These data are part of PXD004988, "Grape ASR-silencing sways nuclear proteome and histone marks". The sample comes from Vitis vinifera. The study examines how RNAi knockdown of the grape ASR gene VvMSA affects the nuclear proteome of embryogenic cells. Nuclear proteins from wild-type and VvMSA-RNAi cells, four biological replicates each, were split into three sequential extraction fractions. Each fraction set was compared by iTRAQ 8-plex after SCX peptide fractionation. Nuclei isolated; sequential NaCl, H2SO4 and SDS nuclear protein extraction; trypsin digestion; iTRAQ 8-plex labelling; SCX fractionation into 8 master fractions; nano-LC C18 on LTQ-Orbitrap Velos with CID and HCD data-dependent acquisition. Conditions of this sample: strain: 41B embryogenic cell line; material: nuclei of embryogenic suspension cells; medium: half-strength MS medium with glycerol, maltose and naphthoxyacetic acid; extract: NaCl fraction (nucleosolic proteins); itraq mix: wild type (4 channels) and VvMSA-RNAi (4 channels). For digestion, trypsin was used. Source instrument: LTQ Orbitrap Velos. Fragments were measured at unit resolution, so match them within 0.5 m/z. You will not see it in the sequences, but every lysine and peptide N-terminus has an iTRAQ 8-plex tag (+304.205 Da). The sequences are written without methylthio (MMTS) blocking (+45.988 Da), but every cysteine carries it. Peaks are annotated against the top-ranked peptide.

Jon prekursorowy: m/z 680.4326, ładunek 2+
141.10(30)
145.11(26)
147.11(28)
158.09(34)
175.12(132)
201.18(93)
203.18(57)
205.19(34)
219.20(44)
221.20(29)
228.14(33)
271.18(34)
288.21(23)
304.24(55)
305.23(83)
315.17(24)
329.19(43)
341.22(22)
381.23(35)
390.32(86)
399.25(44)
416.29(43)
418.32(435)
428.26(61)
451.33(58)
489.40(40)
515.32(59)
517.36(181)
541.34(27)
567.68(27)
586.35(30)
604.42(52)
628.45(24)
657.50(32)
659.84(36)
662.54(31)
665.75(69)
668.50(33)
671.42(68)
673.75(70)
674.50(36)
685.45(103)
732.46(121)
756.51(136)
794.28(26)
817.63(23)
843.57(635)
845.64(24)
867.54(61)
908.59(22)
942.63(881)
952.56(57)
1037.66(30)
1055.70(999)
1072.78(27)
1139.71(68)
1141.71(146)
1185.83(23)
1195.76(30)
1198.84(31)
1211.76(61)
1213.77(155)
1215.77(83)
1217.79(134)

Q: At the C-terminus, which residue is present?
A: Residue: arginine (R).

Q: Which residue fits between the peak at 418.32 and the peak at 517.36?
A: Observed 99.04, residue mass 99.07, matched to valine (V).

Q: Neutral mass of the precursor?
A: 1358.851 Da, i.e. (m/z − 1.00728) × 2.

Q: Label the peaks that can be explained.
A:
175.12 → y(1) +R
288.21 → y(2) +L
416.29 → y(3) +Q
515.32 → y(4) +V
628.45 → y(5) +I
685.45 → y(6) +G
756.51 → y(7) +A
843.57 → y(8) +S
942.63 → y(9) +V
418.32 → b(1) +L
517.36 → b(2) +V
604.42 → b(3) +S
732.46 → b(5) +AG
845.64 → b(6) +I
1072.78 → b(8) +VQ
1185.83 → b(9) +L
158.09 → y(1)-NH3
271.18 → y(2)-NH3
399.25 → y(3)-NH3
668.50 → y(6)-NH3
586.35 → b(3)-H2O
657.50 → b(4)-H2O
1055.70 → b(8)-NH3
390.32 → a(1)
489.40 → a(2)
671.42 → precursor-H2O 2+

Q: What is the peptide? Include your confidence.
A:
* LVSAGIVQLR - 99%

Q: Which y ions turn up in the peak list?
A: y1, y2, y3, y4, y5, y6, y7, y8 and y9.